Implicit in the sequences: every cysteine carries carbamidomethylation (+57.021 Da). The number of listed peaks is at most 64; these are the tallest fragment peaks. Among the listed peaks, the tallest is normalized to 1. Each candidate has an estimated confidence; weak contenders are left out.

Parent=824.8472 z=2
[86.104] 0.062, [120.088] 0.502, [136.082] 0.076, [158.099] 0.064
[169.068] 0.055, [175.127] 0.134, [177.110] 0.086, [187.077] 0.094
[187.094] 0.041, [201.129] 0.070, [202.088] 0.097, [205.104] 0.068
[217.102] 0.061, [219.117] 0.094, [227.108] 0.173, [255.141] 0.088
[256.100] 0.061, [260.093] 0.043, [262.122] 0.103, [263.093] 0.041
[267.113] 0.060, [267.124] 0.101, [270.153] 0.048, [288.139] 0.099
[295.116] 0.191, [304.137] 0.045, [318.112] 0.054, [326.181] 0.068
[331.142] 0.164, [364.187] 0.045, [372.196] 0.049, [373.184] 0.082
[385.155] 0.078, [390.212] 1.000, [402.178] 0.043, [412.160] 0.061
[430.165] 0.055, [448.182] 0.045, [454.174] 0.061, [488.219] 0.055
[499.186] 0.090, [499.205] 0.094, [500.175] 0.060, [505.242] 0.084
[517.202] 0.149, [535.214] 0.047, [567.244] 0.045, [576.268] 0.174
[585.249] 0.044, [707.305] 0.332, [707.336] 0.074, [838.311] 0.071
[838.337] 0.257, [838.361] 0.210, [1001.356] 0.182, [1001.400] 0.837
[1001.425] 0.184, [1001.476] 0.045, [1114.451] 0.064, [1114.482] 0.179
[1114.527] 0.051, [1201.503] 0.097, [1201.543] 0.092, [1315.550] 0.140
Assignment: EGFNSIYMMADSGAR - very strong, 99%
Elemental formula: C69H105N19O24S2 | Error: -13.5 ppm | Bond coverage: 10 of 14 | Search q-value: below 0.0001 | Protein match: Bifunctional DNA-directed RNA polymerase subunit beta-beta' (rpoBC, O25806) | Protein's organism: Helicobacter pylori | Measured neutral mass: 1647.680 Da | Order taken from the database: E1-G2, S12-R15
Matched peaks:
390.212 → y4
505.242 → y5
576.268 → y6
707.305 → y7
838.361 → y8
1001.425 → y9
1114.482 → y10
1201.543 → y11
1315.550 → y12
187.077 → b2
448.182 → b4
535.214 → b5
372.196 → y4-H2O
373.184 → y4-NH3
488.219 → y5-NH3
430.165 → b4-H2O
517.202 → b5-H2O
260.093 → int(DSG)
318.112 → int(MAD)
364.187 → int(SIY)

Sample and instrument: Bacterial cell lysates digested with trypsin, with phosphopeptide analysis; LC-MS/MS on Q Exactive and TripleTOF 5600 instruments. Experimental condition: organism: Helicobacter pylori. Proteolysis was carried out with trypsin.